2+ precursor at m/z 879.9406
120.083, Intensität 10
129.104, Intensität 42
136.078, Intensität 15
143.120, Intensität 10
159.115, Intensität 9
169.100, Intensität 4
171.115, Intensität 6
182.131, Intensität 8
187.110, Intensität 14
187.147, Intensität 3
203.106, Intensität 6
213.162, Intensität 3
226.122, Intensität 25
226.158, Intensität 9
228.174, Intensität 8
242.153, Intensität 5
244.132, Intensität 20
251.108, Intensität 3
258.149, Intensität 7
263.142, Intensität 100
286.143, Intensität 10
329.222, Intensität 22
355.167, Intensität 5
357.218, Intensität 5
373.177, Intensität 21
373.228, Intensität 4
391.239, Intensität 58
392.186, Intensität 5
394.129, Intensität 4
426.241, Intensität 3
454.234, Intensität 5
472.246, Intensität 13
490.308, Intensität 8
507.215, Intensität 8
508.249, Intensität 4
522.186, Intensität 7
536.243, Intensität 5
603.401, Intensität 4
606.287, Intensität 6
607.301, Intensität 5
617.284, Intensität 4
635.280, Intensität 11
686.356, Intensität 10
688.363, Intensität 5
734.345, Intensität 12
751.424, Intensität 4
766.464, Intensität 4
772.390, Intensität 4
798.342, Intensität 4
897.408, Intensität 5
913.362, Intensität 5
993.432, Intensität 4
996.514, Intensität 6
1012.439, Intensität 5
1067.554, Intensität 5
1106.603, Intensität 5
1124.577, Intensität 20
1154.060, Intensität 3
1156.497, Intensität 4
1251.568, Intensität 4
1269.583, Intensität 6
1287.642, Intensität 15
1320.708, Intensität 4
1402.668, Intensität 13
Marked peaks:
| m/z | ion |
|---|---|
| 120.083 | imm. F |
| 136.078 | imm. Y |
| 143.120 | internal GL-CO |
| 159.115 | a2 |
| 169.100 | b2-H2O |
| 171.115 | internal GL |
| 187.110 | b2 |
| 213.162 | internal LV |
| 226.122 | b3-H2O |
| 226.158 | internal KP |
| 228.174 | internal VK |
| 244.132 | b3 |
| 258.149 | internal SGL |
| 263.142 | y2 |
| 286.143 | internal GLD |
| 329.222 | a4 |
| 357.218 | b4 |
| 373.177 | internal SGLD |
| 373.228 | y3-H2O |
| 391.239 | y3 |
| 392.186 | internal LDY |
| 394.129 | internal DDY |
| 454.234 | b5-H2O |
| 472.246 | b5 |
| 490.308 | y4 |
| 507.215 | internal DDYL |
| 603.401 | y5 |
| 766.464 | y6 |
| 993.432 | b10 |
| 996.514 | y8 |
| 1067.554 | y9 |
| 1124.577 | y10 |
| 1156.497 | b11 |
| 1251.568 | b12-H2O |
| 1269.583 | b12 |
| 1287.642 | y11 |
| 1402.668 | y12 |
Proposed peptides:
1. VSGLDYGADDYLVKPF [99%]
Formula: C82H119N17O26 | Explained intensity: 73% | Cleavages seen: 12 of 15 | Taxon: Leuconostoc gelidum

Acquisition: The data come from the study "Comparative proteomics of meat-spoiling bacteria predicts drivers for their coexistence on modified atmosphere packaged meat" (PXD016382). The sample: material: bacterial cells; medium: meat simulation medium; time: exponential growth phase. The proteins were cleaved with trypsin. Instrument = Q Exactive HF-X; fragmentation = HCD.